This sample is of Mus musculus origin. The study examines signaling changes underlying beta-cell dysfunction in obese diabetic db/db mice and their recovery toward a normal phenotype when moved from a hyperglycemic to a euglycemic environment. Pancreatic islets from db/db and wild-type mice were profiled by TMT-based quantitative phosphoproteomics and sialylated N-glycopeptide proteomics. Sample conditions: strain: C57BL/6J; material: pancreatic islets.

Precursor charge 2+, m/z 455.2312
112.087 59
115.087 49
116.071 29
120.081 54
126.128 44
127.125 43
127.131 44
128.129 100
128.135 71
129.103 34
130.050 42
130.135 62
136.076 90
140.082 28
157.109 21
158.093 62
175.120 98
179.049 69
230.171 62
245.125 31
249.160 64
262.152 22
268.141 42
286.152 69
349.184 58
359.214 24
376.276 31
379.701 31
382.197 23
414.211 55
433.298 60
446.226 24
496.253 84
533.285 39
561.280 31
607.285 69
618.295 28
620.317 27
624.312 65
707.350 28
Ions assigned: y1 +R 175.12 | y2 +S 262.15 | y3 +S 349.18 | y4 +F 496.25 | y5 +Q 624.31 | b2 +Q[Deamidated]R 286.15 | b3 +Q 414.21 | b4 +F 561.28 | y1-H2O 157.11 | y1-NH3 158.09 | y2-NH3 245.13 | y5-NH3 607.29 | y6-NH3^2 382.20 | b2-H2O 268.14 | a4 533.29 | prec-H2O^2 446.23 | Imm-R-NH3 112.09 | Imm-F 120.08
Peptide: Q[Deamidated]RQFSSR [0.98]
Chemical formula: C37H60N14O13
Theoretical neutral mass: 908.4464 Da
Precursor error: +1.6 ppm
Cleavages seen: 5 of 6
Observed mass: 908.448 Da